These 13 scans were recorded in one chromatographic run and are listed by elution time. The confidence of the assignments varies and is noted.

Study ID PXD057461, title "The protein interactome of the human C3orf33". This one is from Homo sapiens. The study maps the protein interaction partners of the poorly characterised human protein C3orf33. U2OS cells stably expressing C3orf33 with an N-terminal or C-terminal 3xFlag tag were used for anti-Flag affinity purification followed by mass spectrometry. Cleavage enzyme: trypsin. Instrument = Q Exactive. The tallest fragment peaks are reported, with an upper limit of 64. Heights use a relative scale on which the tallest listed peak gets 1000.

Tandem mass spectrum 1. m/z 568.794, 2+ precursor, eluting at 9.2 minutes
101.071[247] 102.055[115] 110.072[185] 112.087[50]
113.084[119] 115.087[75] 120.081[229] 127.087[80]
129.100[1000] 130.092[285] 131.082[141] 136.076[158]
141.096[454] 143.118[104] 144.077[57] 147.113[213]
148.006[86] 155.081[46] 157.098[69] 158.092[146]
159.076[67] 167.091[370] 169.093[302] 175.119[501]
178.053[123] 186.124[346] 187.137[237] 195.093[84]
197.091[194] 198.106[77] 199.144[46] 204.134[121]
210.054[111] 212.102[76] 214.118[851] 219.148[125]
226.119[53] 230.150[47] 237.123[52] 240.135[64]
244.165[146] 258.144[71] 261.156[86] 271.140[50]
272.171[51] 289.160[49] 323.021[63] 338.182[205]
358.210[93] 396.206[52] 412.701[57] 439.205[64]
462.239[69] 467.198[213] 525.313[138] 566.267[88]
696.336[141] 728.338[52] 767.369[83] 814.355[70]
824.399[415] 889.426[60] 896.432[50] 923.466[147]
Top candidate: VNVGAGSH(cam)PNK, 70%
Ion assignments:
110.072	imm. H
129.100	y1-H2O+
147.113	y1+
186.124	a2+
197.091	b2-NH3+
214.118	b2+
261.156	y2+
271.140	internal NVG
358.210	y3+
412.701	y8++
462.239	y9++
696.336	y6+
767.369	y7+
824.399	y8+
923.466	y9+

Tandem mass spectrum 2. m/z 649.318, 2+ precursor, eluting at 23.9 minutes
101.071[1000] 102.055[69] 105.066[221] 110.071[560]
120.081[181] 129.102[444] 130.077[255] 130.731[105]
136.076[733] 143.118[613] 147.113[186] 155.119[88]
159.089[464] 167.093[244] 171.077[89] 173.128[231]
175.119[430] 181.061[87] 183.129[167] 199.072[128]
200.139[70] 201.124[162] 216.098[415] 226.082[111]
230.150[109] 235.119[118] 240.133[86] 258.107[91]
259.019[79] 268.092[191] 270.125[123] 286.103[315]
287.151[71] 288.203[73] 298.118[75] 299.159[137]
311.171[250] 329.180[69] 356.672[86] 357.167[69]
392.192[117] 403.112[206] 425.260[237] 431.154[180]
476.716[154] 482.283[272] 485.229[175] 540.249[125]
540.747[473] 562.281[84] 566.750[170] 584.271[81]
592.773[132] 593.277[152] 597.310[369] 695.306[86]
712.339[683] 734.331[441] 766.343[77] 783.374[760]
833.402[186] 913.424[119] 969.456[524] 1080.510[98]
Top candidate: ISQWADDH(cam)LR, 70%; ISQWADD(cam)HLR, 5%
These differ only in where the modification sits.
Ion assignments, assuming the first:
101.071	imm. Q
110.071	imm. H
159.089	imm. W
173.128	a2+
175.119	y1+
201.124	b2+
216.098	internal SQ
288.203	y2+
311.171	b3-H2O+
329.180	b3+
356.672	y5++
392.192	y6++
476.716	y7-NH3++
482.283	y3+
485.229	y7++
540.249	y8-H2O++
540.747	y8-NH3++
584.271	y9-NH3++
592.773	y9++
593.277	y9++ iso1
597.310	y4+
695.306	y5-NH3+
712.339	y5+
766.343	y6-NH3+
783.374	y6+
969.456	y7+

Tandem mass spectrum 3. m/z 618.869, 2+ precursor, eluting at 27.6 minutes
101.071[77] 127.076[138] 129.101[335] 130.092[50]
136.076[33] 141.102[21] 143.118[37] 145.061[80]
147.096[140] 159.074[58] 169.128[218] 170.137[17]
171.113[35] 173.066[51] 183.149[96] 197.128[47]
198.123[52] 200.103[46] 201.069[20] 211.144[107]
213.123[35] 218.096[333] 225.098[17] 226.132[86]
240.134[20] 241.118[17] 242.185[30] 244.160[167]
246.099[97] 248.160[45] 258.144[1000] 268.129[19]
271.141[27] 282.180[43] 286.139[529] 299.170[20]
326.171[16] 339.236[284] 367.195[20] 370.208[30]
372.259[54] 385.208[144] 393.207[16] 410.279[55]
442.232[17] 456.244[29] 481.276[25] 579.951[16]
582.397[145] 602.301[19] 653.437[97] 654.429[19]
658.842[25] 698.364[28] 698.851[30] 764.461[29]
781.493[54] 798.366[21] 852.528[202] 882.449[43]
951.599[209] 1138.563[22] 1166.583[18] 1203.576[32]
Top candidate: D(cam)LVAQAPLKPK, 30%; (cam)-DLVAQAPLKPK, 30%
These differ only in where the modification sits.
Ion assignments, assuming the first:
101.071	imm. Q
129.101	y1-H2O+
143.118	internal VA-CO
145.061	a1+
171.113	internal VA
183.149	internal PL-CO
200.103	internal AQ
211.144	internal PL
242.185	internal LK
258.144	a2+
268.129	b2-H2O+
271.141	internal AQA
282.180	internal APL
286.139	b2+
299.170	internal VAQ
339.236	internal PLK
367.195	b3-H2O+
370.208	internal VAQA
372.259	y3+
385.208	b3+
410.279	internal APLK
456.244	b4+
582.397	y5+
653.437	y6+
764.461	y7-NH3+
781.493	y7+
852.528	y8+
951.599	y9+

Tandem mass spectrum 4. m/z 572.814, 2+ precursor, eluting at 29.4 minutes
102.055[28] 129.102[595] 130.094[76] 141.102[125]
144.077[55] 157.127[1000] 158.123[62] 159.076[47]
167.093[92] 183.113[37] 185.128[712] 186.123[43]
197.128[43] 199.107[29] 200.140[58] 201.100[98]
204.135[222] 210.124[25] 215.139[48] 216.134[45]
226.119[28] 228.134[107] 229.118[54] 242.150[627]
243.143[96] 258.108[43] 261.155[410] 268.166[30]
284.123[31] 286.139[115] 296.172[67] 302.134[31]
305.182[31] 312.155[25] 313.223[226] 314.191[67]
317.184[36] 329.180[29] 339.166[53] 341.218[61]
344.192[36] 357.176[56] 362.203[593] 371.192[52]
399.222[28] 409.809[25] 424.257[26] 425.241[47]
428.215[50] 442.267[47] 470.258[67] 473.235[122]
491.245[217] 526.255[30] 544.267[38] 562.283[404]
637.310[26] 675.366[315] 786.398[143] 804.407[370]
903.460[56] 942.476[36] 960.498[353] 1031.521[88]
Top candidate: LAGVELAETGK(cam), 70%
Ion assignments:
102.055	imm. E
159.076	internal TG
185.128	b2+
186.123	y1-H2O+
204.135	y1+
228.134	internal AGV
229.118	internal VE
242.150	b3+
243.143	y2-H2O+
261.155	y2+
284.123	internal AET-H2O
286.139	internal GVE
302.134	internal AET
313.223	a4+
329.180	y6-H2O++
341.218	b4+
344.192	y3-H2O+
357.176	internal AGVE
362.203	y3+
399.222	internal GVEL
442.267	a5+
470.258	b5+
473.235	y4-H2O+
491.245	y4+
544.267	y5-H2O+
562.283	y5+
675.366	y6+
786.398	y7-H2O+
804.407	y7+
960.498	y9+

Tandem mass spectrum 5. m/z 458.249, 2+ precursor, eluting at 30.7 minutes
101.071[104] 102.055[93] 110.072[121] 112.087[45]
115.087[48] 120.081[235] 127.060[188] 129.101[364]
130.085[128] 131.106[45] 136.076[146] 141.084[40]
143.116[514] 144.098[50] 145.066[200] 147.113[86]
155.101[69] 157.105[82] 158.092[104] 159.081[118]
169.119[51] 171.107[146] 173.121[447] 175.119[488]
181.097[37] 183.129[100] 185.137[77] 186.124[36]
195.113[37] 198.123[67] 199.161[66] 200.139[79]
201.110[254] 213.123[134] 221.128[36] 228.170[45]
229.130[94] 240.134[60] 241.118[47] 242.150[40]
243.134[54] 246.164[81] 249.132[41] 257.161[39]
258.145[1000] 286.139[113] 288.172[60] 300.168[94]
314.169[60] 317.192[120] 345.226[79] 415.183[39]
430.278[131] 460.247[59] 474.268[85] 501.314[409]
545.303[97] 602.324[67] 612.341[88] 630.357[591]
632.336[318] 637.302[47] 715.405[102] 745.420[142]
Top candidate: (cam)-DLEAIAAR, 60%; D(cam)LEAIAAR, 10%
These differ only in where the modification sits.
Ion assignments, assuming the first:
102.055	imm. E
112.087	imm. R-NH3
158.092	y1-NH3+
175.119	y1+
229.130	y2-NH3+
258.145	a2+
286.139	b2+
300.168	y3-NH3+
314.169	internal LEA
317.192	y3+
415.183	b3+
430.278	y4+
501.314	y5+
612.341	y6-H2O+
630.357	y6+

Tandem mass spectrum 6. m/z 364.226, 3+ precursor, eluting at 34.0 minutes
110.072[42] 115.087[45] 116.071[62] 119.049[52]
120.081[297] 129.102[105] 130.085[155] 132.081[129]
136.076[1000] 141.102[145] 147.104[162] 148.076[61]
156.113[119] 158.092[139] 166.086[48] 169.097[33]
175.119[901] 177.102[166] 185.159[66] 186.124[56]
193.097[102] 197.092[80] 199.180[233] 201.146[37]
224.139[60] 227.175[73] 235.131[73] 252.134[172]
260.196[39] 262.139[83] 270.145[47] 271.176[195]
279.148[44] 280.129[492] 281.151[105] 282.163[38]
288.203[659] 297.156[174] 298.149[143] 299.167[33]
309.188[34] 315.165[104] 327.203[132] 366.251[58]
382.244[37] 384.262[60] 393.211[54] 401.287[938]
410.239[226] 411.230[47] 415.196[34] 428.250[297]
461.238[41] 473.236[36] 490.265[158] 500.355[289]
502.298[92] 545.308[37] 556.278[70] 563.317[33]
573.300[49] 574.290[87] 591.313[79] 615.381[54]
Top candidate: (cam)-EKIYVLLR, 55%; E(cam)KIYVLLR, 10%; EK(cam)IYVLLR, 10%
These differ only in where the modification sits.
Ion assignments, assuming the first:
136.076	imm. Y
158.092	y1-NH3+
175.119	y1+
199.180	internal LL-CO
201.146	y3++
227.175	internal LL
271.176	y2-NH3+
288.203	y2+
297.156	b2-H2O+
315.165	b2+
384.262	y3-NH3+
401.287	y3+
410.239	b3-H2O+
428.250	b3+
500.355	y4+
563.317	a4+
573.300	b4-H2O+
574.290	b4-NH3+
591.313	b4+

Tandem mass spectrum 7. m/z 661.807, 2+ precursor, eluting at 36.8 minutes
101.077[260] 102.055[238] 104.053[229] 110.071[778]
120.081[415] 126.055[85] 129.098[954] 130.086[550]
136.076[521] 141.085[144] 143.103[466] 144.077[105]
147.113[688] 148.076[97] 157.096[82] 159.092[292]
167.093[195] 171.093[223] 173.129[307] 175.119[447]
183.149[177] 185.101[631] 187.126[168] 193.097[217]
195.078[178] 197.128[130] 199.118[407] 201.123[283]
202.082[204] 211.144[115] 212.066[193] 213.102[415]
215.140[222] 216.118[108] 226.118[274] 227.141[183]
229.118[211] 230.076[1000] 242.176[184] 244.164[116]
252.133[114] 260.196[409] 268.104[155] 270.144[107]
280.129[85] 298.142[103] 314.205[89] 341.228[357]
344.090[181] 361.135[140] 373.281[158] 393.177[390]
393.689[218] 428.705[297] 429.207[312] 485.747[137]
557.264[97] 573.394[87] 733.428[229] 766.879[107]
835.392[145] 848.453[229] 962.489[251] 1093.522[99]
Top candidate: DNMNN(deam)C(cam)SLILK, 95%
PTMs: deamidation on N5 and carbamidomethylation on C6 | Calculated monoisotopic mass: 1321.6006 Da | Intensity explained: 27%
Ion assignments:
104.053	imm. M
130.086	y1-NH3+
147.113	y1+
202.082	a2+
212.066	b2-H2O+
230.076	b2+
260.196	y2+
314.205	internal SLI
344.090	b3-NH3+
373.281	y3+
573.394	y5+
733.428	y6+
848.453	y7+
962.489	y8+
1093.522	y9+

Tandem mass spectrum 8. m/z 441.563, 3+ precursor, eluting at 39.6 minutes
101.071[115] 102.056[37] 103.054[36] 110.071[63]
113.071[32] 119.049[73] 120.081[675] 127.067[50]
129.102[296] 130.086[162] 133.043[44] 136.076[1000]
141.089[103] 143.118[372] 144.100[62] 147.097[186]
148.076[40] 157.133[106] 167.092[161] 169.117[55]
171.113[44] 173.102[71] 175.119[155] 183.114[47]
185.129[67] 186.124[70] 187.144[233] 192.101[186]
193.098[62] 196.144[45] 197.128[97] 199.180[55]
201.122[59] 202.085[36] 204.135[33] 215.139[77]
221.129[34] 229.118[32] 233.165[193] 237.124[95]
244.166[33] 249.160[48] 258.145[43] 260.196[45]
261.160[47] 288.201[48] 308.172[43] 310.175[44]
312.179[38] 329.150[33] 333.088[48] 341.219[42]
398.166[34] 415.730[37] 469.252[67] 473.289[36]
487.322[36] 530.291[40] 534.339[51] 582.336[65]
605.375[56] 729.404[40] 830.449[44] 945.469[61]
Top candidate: YTLDTFLH(cam)QK, 75%
Ion assignments:
101.071	imm. Q
110.071	imm. H
120.081	imm. F
129.102	y1-H2O+
130.086	y1-NH3+
136.076	imm. Y
237.124	a2+
258.145	y2-NH3+
415.730	y6++
469.252	y3+
582.336	y4+
729.404	y5+
830.449	y6+

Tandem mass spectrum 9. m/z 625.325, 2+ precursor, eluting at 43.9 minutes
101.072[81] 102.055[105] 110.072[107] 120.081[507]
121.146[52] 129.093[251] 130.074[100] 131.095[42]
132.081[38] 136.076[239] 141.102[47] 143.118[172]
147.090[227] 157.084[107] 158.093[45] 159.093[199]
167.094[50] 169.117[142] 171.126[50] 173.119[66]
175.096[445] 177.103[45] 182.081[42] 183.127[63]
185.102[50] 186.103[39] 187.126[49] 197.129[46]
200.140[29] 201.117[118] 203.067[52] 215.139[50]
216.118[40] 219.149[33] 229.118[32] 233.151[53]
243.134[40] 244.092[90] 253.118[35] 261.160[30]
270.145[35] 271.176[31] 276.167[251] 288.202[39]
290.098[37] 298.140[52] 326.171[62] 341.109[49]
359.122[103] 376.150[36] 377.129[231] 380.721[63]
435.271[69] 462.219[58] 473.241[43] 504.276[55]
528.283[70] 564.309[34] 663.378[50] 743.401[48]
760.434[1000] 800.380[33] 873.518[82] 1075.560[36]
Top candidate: SSSDIPVEFIR, 99%
PTMs: none | Calculated monoisotopic mass: 1248.6350 Da | Intensity explained: 40% | Peptide ends: one end was not made by the enzyme
Ion assignments:
102.055	imm. E
120.081	imm. F
158.093	y1-NH3+
244.092	b3-H2O+
271.176	y2-NH3+
288.202	y2+
290.098	internal SSD
326.171	internal DIP
359.122	b4-H2O+
377.129	b4+
380.721	y6++
435.271	y3+
473.241	internal PVEF
564.309	y4+
663.378	y5+
743.401	y6-NH3+
760.434	y6+
873.518	y7+

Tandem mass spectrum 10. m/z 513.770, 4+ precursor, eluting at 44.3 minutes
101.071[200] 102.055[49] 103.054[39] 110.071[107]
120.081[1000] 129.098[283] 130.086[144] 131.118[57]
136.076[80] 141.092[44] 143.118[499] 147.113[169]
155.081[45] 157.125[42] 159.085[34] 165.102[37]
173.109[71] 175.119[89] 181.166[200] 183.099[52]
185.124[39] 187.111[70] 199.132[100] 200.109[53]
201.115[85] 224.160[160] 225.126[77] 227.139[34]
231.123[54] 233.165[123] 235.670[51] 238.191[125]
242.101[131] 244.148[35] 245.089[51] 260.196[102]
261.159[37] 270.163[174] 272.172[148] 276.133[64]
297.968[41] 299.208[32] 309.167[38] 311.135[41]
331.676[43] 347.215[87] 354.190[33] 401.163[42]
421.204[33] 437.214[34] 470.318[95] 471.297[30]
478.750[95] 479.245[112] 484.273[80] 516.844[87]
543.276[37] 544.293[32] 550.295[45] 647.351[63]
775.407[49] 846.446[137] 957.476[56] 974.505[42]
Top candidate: (cam)-IKDEFQFLQAQYHSLK, 65%
Ion assignments:
101.071	imm. Q
102.055	imm. E
110.071	imm. H
120.081	imm. F
130.086	y1-NH3+
136.076	imm. Y
143.118	a1+
147.113	y1+
233.165	internal FL-CO
260.196	y2+
261.159	internal FL
276.133	internal FQ
299.208	b2+
478.750	y8-H2O++
479.245	y8-NH3++
543.276	b4+
544.293	y9++
647.351	y5+
775.407	y6+
846.446	y7+
957.476	y8-NH3+
974.505	y8+

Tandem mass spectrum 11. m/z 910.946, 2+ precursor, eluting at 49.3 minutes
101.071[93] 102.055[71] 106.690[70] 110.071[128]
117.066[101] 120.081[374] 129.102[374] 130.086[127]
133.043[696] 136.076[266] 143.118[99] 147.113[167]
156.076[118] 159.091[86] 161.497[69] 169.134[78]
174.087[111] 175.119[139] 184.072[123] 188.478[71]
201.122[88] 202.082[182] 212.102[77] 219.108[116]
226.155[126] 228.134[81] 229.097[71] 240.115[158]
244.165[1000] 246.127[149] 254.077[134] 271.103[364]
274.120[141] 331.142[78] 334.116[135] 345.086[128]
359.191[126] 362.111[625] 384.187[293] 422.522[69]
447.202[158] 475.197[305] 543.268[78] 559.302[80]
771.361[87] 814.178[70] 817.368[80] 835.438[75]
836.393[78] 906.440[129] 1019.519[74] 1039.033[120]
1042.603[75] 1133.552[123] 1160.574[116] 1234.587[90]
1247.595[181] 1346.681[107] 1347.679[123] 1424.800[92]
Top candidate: (cam)-SGC(cam)IVNNLAEFTVDPK, 75%
Ion assignments:
102.055	imm. E
117.066	a1+
120.081	imm. F
129.102	y1-H2O+
130.086	y1-NH3+
133.043	imm. C(cam)
147.113	y1+
174.087	a2+
184.072	b2-H2O+
202.082	b2+
226.155	y2-H2O+
244.165	y2+
331.142	internal GC(cam)I
334.116	a3+
359.191	y3+
362.111	b3+
447.202	a4+
475.197	b4+
559.302	y5+
906.440	y8+
1346.681	y12+
1347.679	y12+ iso1

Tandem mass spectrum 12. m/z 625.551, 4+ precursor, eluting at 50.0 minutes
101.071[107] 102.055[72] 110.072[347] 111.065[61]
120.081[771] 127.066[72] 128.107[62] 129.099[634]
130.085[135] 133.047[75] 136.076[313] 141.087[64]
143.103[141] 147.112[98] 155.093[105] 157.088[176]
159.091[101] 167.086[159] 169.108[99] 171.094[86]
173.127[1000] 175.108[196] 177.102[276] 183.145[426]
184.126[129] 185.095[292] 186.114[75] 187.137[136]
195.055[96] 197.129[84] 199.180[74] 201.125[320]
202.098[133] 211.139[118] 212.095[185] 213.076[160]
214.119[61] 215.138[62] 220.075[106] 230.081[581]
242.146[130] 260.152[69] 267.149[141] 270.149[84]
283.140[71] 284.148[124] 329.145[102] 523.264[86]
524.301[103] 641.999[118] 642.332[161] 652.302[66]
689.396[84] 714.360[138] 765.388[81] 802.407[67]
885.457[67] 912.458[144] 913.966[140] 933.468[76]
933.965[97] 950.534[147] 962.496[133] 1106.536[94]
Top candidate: DNVC(cam)SPGGATIHALH(cam)FLESGGFR, 65%; DNVC(cam)SPGGATIH(cam)ALHFLESGGFR, 5%
These differ only in where the modification sits.
Ion assignments, assuming the first:
102.055	imm. E
110.072	imm. H
120.081	imm. F
283.140	internal PGGA
329.145	b3+
523.264	y5+
641.999	y18+++
642.332	y18+++ iso1
652.302	y6+
714.360	y12++
765.388	y7+
885.457	y16++
912.458	y8+
913.966	y17++
962.496	y18++
1106.536	y9+

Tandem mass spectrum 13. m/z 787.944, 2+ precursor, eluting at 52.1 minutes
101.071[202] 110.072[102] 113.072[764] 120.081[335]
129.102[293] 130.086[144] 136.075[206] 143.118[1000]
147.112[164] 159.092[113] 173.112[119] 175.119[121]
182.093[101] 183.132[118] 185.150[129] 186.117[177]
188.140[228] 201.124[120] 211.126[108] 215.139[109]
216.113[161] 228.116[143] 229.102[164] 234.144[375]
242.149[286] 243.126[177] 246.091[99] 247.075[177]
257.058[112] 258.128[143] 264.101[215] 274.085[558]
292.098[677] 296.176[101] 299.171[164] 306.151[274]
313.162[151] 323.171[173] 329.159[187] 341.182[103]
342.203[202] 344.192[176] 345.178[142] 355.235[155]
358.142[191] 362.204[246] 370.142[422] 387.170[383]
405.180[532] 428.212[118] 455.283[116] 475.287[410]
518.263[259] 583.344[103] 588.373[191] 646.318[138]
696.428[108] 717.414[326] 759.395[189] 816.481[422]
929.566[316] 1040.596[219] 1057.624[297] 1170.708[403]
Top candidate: (cam)-M(ox)SLLQLVEILQSK, 70%
Ion assignments:
101.071	imm. Q
129.102	y1-H2O+
130.086	y1-NH3+
147.112	y1+
201.124	internal SL
234.144	y2+
242.149	internal LQ
264.101	a2+
274.085	b2-H2O+
292.098	b2+
341.182	b3-CH4SO+
342.203	internal LVE
344.192	y3-H2O+
345.178	y3-NH3+
355.235	internal LLQ
362.204	y3+
387.170	b3-H2O+
405.180	b3+
455.283	internal LVEI
475.287	y4+
518.263	b4+
588.373	y5+
646.318	b5+
717.414	y6+
816.481	y7+
929.566	y8+
1040.596	y9-NH3+
1057.624	y9+
1170.708	y10+